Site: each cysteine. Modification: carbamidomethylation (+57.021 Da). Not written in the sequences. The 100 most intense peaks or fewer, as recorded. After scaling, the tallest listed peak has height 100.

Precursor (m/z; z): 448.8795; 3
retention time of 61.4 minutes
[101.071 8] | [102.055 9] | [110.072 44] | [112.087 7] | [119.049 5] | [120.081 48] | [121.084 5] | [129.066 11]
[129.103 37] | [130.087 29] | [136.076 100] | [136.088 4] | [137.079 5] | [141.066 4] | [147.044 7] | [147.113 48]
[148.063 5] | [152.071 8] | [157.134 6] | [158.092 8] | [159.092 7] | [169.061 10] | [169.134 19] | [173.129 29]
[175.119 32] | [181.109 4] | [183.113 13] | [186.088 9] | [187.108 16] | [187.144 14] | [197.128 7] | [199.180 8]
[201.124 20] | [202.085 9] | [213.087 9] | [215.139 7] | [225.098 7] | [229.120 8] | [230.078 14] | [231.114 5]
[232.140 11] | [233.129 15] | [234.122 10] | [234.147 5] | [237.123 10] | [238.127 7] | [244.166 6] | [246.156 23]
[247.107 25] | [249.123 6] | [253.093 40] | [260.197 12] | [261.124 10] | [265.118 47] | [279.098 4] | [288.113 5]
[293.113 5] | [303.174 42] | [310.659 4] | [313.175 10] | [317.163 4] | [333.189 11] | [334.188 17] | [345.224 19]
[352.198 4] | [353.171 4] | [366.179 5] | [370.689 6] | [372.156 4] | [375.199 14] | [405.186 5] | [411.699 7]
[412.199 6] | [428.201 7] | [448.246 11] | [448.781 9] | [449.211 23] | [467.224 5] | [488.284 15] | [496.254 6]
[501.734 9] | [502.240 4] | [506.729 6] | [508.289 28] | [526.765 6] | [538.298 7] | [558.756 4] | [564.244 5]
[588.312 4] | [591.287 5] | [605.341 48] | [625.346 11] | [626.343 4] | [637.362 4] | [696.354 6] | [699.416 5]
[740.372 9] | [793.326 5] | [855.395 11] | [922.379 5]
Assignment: LDNFDDHLEAR (prob. 99%)
Elemental formula: C57H85N17O21
Calculated mass: 1343.6106 Da
Error: +4.5 ppm
Matched intensity: 24%
Bond coverage: 9 of 10
Species: Caenorhabditis elegans
Precursor neutral mass: 1343.617 Da
Order not shown by the fragments: L1-D2
Fragment assignments: 175.119 [y1]; 246.156 [y2]; 375.199 [y3]; 488.284 [y4]; 625.346 [y5]; 313.175 [y5^2+]; 740.372 [y6]; 370.689 [y6^2+]; 855.395 [y7]; 428.201 [y7^2+]; 501.734 [y8^2+]; 558.756 [y9^2+]; 229.120 [b2]; 158.092 [y1-NH3]; 201.124 [a2]; 366.179 [int. DHL]; 102.055 [imm E]; 110.072 [imm H]; 112.087 [imm R-NH3]; 120.081 [imm F]; 121.084 [imm F isotope]; 502.240 [y8^2+ isotope]

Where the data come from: The study's record names Caenorhabditis elegans and Homo sapiens. Cleaved with trypsin. Instrument: Q Exactive HF; fragmentation: HCD.